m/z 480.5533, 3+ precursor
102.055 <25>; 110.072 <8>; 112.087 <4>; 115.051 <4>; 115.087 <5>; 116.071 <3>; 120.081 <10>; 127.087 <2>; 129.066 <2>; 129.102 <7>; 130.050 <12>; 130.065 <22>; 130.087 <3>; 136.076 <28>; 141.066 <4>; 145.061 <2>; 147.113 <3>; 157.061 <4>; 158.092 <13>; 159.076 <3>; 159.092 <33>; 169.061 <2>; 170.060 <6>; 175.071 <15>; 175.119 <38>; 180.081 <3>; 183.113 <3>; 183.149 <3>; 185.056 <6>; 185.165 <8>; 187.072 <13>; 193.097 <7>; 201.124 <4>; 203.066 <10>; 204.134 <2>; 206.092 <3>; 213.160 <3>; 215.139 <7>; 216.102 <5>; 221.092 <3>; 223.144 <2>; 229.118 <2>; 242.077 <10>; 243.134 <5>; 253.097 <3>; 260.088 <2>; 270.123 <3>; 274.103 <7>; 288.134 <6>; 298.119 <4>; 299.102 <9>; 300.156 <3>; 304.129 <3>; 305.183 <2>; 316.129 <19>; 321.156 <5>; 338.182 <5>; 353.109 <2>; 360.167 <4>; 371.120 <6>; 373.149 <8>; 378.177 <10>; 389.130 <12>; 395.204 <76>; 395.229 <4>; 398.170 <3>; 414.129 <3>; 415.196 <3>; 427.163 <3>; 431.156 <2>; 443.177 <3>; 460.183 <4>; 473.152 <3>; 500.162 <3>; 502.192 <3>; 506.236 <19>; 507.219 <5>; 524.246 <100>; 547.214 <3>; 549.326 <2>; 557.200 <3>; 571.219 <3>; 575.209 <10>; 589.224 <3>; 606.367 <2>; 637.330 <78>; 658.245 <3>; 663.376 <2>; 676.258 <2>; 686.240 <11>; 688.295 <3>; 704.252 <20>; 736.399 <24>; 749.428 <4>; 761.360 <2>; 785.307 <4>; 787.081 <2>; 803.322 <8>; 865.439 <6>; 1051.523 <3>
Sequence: DSGEWEVIEGYR
Est. probability: 0.99
PTMs: none; Chemical formula: C63H90N16O23; Monoisotopic mass: 1438.6365 Da; Precursor error: +1.1 ppm; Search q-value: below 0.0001; Protein: Glutamate dehydrogenase 1, mitochondrial (LOC127361278, A0A8P4K0K0); Organism: Dicentrarchus labrax; Observed mass: 1438.638 Da; Stretches of unproven order: D1-S2
Peak annotations:
ion	m/z
y1	175.119
y2	338.182
y3	395.204
y4	524.246
y5	637.330
y6	736.399
y7	865.439
y8	1051.523
b2	203.066
b3	260.088
b4	389.130
b5	575.209
b6	704.252
b7	803.322
y1-NH3	158.092
y2-NH3	321.156
y3-NH3	378.177
y4-H2O	506.236
y4-NH3	507.219
b2-H2O	185.056
b3-H2O	242.077
b4-H2O	371.120
b5-H2O	557.200
b6-H2O	686.240
b7-H2O	785.307
a2	175.071
a5	547.214
a6	676.258
int(SG)	145.061
int(GE-CO)	159.076
int(GE-H2O)	169.061
int(VI-CO)	185.165
int(GE)	187.072
int(GY-CO)	193.097
int(EV-CO)	201.124
int(VI)	213.160
int(IE-CO)	215.139
int(GY)	221.092
int(EV)	229.118
int(IE)	243.134
int(SGE)	274.103
int(EW-CO)	288.134
int(EW-H2O)	298.119
int(IEG)	300.156
int(EW)	316.129
int(GEW)	373.149
int(WEV)	415.196
int(SGEW)	460.183
int(GEWE)	502.192
imm. E	102.055
imm. R-NH3	112.087
imm. Y	136.076
imm. W	159.092

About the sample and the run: The sample was obtained from Dicentrarchus labrax. Experimental condition: material: liver; time: 85 days of feeding. Digested with trypsin. Note that the instrument was Q Exactive.